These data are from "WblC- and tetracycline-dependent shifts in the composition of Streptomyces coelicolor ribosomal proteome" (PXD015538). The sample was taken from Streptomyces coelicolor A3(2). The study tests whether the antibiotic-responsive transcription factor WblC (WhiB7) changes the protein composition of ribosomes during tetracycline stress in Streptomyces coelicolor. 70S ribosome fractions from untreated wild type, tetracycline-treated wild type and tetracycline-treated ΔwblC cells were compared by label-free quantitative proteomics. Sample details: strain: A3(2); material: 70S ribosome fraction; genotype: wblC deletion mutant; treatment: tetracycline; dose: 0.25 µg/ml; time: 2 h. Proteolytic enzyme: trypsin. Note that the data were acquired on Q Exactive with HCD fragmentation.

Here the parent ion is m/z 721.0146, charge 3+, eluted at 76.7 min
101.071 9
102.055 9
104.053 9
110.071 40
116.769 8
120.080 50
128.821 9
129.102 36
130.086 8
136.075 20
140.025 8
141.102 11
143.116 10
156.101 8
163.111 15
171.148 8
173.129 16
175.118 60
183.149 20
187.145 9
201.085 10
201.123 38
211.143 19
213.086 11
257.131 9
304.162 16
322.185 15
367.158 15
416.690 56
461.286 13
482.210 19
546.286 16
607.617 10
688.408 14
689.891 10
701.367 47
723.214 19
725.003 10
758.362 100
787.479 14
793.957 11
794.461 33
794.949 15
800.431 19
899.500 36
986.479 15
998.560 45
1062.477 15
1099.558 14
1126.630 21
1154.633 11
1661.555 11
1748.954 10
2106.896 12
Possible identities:
* M[+15.9949]RHYEVMVILDPDLEER (secure)
Error: -5.7 ppm
Intensity explained: 37%
Bonds covered: 9 of 16
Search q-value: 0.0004
From protein: Small ribosomal subunit protein bS6 (rpsF, Q9X8U2)
Species: Streptomyces coelicolor
Stretches of unproven order: M1-E5, L10-D11, P12-D13, L14-E15
Fragment annotation:
101.071 9 = ?
102.055 9 = imm(E)
104.053 9 = imm(M)
110.071 40 = imm(H)
116.769 8 = ?
120.080 50 = ?
128.821 9 = ?
129.102 36 = ?
130.086 8 = ?
136.075 20 = imm(Y)
140.025 8 = ?
141.102 11 = ?
143.116 10 = ?
156.101 8 = ?
163.111 15 = ?
171.148 8 = ?
173.129 16 = ?
175.118 60 = y1
183.149 20 = ?
187.145 9 = ?
201.085 10 = ?
201.123 38 = ?
211.143 19 = ?
213.086 11 = ?
257.131 9 = ?
304.162 16 = y2
322.185 15 = ?
367.158 15 = b5(2+)
416.690 56 = b6(2+)
461.286 13 = ?
482.210 19 = b7(2+)
546.286 16 = y4
607.617 10 = ?
688.408 14 = ?
689.891 10 = ?
701.367 47 = ?
723.214 19 = ?
725.003 10 = ?
758.362 100 = y6
787.479 14 = ?
793.957 11 = ?
794.461 33 = ?
794.949 15 = ?
800.431 19 = ?
899.500 36 = ?
986.479 15 = y8
998.560 45 = ?
1062.477 15 = b8
1099.558 14 = y9
1126.630 21 = ?
1154.633 11 = ?
1661.555 11 = ?
1748.954 10 = ?
2106.896 12 = ?